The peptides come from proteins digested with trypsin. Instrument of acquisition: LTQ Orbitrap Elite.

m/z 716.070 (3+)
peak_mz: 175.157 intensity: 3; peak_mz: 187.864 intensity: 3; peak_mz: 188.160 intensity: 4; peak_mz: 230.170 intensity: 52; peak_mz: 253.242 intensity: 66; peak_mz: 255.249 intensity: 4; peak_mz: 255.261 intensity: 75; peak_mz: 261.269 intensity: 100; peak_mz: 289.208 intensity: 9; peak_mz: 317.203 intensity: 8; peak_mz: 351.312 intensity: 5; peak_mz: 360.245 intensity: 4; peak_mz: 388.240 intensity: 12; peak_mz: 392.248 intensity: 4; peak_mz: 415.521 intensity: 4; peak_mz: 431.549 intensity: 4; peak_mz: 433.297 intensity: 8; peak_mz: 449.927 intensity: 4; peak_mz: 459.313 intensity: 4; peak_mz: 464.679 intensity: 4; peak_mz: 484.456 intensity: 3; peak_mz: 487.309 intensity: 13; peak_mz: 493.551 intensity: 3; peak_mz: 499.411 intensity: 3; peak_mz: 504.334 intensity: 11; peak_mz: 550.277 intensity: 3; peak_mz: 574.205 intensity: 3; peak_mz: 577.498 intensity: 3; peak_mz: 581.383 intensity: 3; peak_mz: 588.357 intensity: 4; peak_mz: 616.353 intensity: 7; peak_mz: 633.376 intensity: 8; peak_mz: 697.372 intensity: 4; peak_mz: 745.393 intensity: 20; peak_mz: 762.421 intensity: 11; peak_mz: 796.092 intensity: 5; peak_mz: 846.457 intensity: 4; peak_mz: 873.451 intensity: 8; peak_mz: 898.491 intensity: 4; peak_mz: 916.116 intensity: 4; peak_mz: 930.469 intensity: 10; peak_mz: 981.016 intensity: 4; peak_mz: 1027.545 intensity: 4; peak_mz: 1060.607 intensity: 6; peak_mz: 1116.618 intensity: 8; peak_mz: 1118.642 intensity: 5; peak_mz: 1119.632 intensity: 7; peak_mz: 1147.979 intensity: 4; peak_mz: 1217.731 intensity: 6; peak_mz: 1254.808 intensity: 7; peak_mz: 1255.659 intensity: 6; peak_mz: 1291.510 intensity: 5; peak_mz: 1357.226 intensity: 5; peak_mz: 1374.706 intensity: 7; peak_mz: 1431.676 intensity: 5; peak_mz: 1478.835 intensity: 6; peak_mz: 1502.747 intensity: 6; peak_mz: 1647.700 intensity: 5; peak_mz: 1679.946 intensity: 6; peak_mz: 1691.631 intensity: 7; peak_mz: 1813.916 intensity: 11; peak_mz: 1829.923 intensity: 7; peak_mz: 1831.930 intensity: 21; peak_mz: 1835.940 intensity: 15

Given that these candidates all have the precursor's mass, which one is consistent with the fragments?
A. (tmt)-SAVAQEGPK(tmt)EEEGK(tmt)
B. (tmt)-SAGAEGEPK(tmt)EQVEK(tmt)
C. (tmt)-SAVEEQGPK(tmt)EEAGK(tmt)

Candidate C: (tmt)-SAVEEQGPK(tmt)EEAGK(tmt). For the b and y ions, the match counts are 4 for A, 2 for B and 11 for C.

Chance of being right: 99%
Matched peaks:
y2	433.30
y3	504.33
y4	633.38
y5	762.42
b1	317.20
b2	388.24
b3	487.31
b4	616.35
b5	745.39
b6	873.45
b7	930.47
a1	289.21
a2	360.25
a3	459.31
a4	588.36
whole tag	230.17